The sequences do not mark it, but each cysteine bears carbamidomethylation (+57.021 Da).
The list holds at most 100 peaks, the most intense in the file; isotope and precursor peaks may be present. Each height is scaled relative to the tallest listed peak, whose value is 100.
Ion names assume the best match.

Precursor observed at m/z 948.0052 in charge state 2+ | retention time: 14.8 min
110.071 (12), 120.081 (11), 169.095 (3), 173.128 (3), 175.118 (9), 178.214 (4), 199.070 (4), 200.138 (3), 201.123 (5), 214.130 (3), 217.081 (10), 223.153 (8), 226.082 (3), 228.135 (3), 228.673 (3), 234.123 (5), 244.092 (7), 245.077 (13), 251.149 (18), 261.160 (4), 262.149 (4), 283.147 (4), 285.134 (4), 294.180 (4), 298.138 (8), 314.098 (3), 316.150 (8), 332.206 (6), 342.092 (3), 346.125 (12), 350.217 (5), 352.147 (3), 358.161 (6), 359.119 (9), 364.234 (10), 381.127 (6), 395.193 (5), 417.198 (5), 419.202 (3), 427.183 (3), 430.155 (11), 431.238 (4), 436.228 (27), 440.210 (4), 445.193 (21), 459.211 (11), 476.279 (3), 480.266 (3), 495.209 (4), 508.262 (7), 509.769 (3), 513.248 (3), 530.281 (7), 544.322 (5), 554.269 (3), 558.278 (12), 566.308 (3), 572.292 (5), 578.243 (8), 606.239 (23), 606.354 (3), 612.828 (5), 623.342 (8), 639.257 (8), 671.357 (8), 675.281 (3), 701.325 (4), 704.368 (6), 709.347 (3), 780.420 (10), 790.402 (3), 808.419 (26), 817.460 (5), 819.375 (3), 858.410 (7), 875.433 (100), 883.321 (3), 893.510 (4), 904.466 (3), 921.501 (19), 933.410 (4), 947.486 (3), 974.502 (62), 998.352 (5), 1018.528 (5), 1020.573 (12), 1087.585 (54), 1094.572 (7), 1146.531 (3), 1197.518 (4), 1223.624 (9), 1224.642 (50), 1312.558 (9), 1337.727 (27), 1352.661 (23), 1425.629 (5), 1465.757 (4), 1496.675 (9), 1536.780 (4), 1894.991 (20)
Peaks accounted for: 175.118 is y1, 436.228 is y3, 875.433 is y7, 974.502 is y8, 1087.585 is y9, 1224.642 is y10, 612.828 is y10++, 1337.727 is y11, 201.123 is b2, 316.150 is b3, 445.193 is b4, 558.278 is b5, 671.357 is b6, 808.419 is b7, 921.501 is b8, 1020.573 is b9, 419.202 is y3-NH3, 858.410 is y7-NH3, 298.138 is b3-H2O, 427.183 is b4-H2O, 790.402 is b7-H2O, 173.128 is a2, 417.198 is a4, 530.281 is a5, 780.420 is a7, 893.510 is a8, 1894.991 is p, 199.070 is TD-H2O internal, 200.138 is NI-CO internal, 217.081 is TD internal, 223.153 is LH-CO internal, 228.135 is NI internal, 245.077 is DE internal, 251.149 is LH internal, 346.125 is TDE internal, 350.217 is HLV internal, 358.161 is DEI internal, 364.234 is ILH internal, 440.210 is PNID internal, 459.211 is TDEI internal, 701.325 is PNIDNF internal, 110.071 is immonium H, 120.081 is immonium F
ID: VTDEILHLVPNIDNFR (very high)
Modifications: none
Elemental formula: C85H135N23O26
Calculated mass: 1893.9949 Da
Mass error: +0.5 ppm
Backbone bonds with an ion: 10 of 15

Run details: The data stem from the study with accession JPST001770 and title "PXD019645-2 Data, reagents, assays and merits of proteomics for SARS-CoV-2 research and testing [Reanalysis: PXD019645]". The proteins were cleaved with trypsin. Mass spectrometer: Orbitrap Fusion Lumos.